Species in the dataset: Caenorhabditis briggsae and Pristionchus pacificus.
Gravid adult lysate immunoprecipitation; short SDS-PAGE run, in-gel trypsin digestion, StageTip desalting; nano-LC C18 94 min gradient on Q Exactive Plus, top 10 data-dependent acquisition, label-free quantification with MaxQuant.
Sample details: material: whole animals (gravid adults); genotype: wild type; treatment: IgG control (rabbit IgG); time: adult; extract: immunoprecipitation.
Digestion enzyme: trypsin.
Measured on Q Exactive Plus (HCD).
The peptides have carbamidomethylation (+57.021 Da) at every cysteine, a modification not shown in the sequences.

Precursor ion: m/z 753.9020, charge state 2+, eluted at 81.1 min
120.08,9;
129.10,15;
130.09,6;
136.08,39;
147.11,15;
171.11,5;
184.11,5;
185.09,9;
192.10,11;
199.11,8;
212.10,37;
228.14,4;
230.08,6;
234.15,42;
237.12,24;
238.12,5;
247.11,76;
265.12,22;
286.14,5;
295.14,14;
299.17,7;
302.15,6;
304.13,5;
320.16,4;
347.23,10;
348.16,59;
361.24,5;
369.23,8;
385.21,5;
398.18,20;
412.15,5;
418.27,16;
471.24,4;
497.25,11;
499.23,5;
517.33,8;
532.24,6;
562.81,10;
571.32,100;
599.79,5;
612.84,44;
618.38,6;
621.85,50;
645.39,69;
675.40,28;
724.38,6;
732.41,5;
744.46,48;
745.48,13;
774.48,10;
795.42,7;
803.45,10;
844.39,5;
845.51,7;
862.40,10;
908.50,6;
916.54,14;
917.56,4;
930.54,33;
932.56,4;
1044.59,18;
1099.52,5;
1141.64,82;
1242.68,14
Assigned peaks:
m/z 147.11: y1
m/z 234.15: y2
m/z 347.23: y3
m/z 418.27: y4
m/z 517.33: y5
m/z 645.39: y7
m/z 744.46: y8
m/z 930.54: y9
m/z 1044.59: y10
m/z 1141.64: y11
m/z 571.32: y11++
m/z 1242.68: y12
m/z 621.85: y12++
m/z 265.12: b2
m/z 129.10: y1-H2O
m/z 130.09: y1-NH3
m/z 562.81: y11-NH3++
m/z 612.84: y12-H2O++
m/z 247.11: b2-H2O
m/z 348.16: b3-H2O
m/z 237.12: a2
m/z 171.11: int. AV
m/z 184.11: int. PN-CO
m/z 199.11: int. TP
m/z 212.10: int. PN
m/z 228.14: int. VGA
m/z 299.17: int. GAVA
m/z 398.18: int. PNW
m/z 497.25: int. PNWV
m/z 499.23: int. TPNW
m/z 136.08: imm(Y)
Candidate: YTTPNWVGAVAISK
Probability correct: 99%
PTMs: none | Theoretical neutral mass: 1505.7878 Da | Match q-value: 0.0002 | From protein: Tomm-40 (WBGene00114739, A0A8R1YIK4) | Protein positions: 193-206